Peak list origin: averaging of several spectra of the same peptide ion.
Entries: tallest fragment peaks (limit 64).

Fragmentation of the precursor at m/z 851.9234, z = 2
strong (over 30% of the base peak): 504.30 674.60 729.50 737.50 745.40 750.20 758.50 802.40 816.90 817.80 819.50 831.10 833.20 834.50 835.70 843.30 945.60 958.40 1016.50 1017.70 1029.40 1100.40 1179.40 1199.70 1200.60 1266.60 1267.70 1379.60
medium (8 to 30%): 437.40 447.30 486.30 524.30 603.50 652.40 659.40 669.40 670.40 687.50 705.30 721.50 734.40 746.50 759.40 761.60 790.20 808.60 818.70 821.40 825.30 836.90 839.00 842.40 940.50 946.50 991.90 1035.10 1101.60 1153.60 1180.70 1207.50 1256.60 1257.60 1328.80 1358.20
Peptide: GEHLSYAEAAAVGTQAK, 99%
Share of listed intensity explained: 52%
Protein: Protein cwh43 (cwh43, Q9HDZ2)
Organism: Schizosaccharomyces pombe
Peak assignments:
437.40 b4
447.30 y4
486.30 y5-H2O
504.30 y5
524.30 b5
603.50 y6
659.40 a6
669.40 b6-H2O
674.60 y7
687.50 b6
745.40 y8
746.50 y8 13C
758.50 b7
759.40 b7 13C
843.30 precursor-H2O 2+
940.50 b9-H2O
945.60 y10
946.50 y10 13C
958.40 b9
1016.50 y11
1029.40 b10
1100.40 b11
1101.60 b11 13C
1179.40 y12
1199.70 b12
1200.60 b12 13C
1256.60 b13
1266.60 y13
1267.70 y13 13C
1379.60 y14

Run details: The sample was prepared from Schizosaccharomyces pombe. Which fragmentation method? CID. Expect fragment mass errors of up to 0.5 m/z.